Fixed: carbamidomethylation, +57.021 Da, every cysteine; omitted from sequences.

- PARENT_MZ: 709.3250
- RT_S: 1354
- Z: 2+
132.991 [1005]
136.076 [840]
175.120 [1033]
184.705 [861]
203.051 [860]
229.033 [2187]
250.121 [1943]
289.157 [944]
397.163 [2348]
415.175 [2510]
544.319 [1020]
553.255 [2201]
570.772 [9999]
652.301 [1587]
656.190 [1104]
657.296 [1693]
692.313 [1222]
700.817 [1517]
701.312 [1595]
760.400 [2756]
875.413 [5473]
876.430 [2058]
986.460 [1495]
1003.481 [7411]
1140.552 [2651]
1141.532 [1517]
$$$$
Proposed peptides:
- NYHQDSEAAINR [high, 99%]
Formula: C58H88N20O22
Theoretical neutral mass: 1416.6382 Da
Precursor error: -1.9 ppm
Cleavages seen: 8 of 11
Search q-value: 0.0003
Protein: Ferritin heavy chain (FTH1, P02794)
Precursor neutral mass: 1416.635 Da
Residues the ladder does not order: S6-E7, A8-I10
Peak annotations:
ion	m/z
y10++	570.77
y9	1003.48
y8	875.41
y7	760.40
y10	1140.55
b3	415.18
b3-H2O	397.16
a2	250.12
y11++	652.30
p-NH3++	700.82
y9-NH3	986.46
y1	175.12
y5	544.32
y2	289.16
immonium Y	136.08

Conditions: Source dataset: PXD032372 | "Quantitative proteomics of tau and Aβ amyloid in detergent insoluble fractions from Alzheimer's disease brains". Organism of origin: Homo sapiens. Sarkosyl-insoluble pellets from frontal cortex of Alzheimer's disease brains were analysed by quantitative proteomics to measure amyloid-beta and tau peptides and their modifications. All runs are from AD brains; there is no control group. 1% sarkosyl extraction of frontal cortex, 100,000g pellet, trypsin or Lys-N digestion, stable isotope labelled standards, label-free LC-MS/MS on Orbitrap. Sample conditions: material: frontal cortex; clinical group: Alzheimer's disease. Proteins were digested with trypsin. Data were collected with HCD fragmentation on Orbitrap Eclipse.